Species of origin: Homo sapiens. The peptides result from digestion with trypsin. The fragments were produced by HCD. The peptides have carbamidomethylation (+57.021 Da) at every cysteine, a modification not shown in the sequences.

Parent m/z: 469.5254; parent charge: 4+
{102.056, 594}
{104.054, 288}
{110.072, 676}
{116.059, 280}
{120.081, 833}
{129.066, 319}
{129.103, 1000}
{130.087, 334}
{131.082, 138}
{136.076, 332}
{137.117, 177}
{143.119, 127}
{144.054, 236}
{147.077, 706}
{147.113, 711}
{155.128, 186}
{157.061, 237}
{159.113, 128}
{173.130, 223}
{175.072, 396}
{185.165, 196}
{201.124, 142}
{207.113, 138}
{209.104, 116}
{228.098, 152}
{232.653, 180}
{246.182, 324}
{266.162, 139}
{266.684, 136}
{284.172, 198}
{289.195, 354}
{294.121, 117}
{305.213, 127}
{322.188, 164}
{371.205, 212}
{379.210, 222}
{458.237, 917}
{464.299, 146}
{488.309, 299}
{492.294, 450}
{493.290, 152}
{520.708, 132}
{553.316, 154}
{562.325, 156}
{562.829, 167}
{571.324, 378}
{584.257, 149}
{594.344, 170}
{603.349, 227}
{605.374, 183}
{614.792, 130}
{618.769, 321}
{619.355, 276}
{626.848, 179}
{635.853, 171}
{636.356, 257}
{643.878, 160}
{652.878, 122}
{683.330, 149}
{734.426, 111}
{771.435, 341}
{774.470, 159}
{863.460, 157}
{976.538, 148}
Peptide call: LAHGLLEELKTVLSSHK - 0.99
Formula: C84H143N23O25; Theoretical neutral mass: 1874.0625 Da; Bond coverage: 14 of 16; Protein match: Stalled ribosome sensor GCN1 (GCN1, Q92616); Position in protein: 600-616; Organism: Homo sapiens
Identified fragments: 129.103 y1-H2O, 458.237 y4, 147.113 y1, 110.072 imm(H), 102.056 imm(E), 492.294 b5, 571.324 y5, 771.435 y7, 130.087 y1-NH3, 636.356 y11^2 M+1, 603.349 b11^2, 379.210 b4, 371.205 y3, 284.172 y2, 605.374 b6, 626.848 y11-H2O^2, 635.853 y11^2, 594.344 b11-H2O^2, 562.829 y10-NH3^2, 322.188 b3, 643.878 b12-H2O^2, 863.460 b8, 562.325 y10-H2O^2, 553.316 y5-H2O, 976.538 b9, 464.299 a5, 266.162 y2-H2O, 652.878 b12^2, 734.426 b7